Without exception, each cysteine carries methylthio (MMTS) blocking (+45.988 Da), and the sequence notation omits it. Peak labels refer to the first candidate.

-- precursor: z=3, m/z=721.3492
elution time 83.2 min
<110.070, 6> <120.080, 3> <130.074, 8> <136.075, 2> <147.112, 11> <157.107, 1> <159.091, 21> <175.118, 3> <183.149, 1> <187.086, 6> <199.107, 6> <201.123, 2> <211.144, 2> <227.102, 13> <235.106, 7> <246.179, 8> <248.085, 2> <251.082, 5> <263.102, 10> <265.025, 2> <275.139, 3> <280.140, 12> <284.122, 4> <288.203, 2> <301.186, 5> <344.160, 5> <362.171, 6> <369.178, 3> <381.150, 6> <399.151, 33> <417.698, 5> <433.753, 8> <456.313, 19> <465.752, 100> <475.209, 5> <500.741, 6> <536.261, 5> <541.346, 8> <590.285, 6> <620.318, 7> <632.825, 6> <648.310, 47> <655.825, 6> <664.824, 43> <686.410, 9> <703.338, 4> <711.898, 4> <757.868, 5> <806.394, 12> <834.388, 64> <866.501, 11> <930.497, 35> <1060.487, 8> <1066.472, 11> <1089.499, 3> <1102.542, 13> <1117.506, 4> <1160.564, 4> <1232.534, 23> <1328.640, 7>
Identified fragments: y1 +K (147.112), y2 +V (246.179), y4 +PI (456.313), y6 +TE (686.410), y8 +PM(ox) (930.497), y8++ (465.752), y10 +GD (1102.542), y12 +PE (1328.640), y12++ (664.824), y13++ +W (757.868), b3 +AAH (280.140), b7 (648.310), b8 +W (834.388), b8++ (417.698), b10 +PE (1060.487), b11 +G (1117.506), b12 +D (1232.534), y8-CH4SO (866.501), y8-CH4SO++ (433.753), y12-CH4SO++ (632.825), y12-H2O++ (655.825), a7 (620.318), a8 (806.394), int PI-CO (183.149), int PE-CO (199.107), int PI (211.144), int PE (227.102), int PEG (284.122), int PDGV (369.178), int PEGD (399.151), imm. H (110.070), imm. W (159.091)
First choice: AAHPDGVWPEGDPM(ox)TEPIVK
ID confidence: highly likely
Modifications: oxidation on M14
Elemental formula: C96H144N24O31S
Mass error: +5.0 ppm
Explained intensity: 80%
Bonds covered: 10 of 19
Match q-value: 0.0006
Organism: Heligmosomoides polygyrus
Measured neutral mass: 2161.026 Da
Order not shown by the fragments: A1-H3, P4-V7, P9-E10, P13-M14, T15-E16, P17-I18

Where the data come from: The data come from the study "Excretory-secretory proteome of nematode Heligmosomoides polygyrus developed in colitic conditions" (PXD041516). The analysed material came from Heligmosomoides polygyrus bakeri. The sample: material: excretory-secretory products; time: L4 stage (6 days post infection). Proteolysis: trypsin. The instrument in this experiment was LTQ Orbitrap Elite.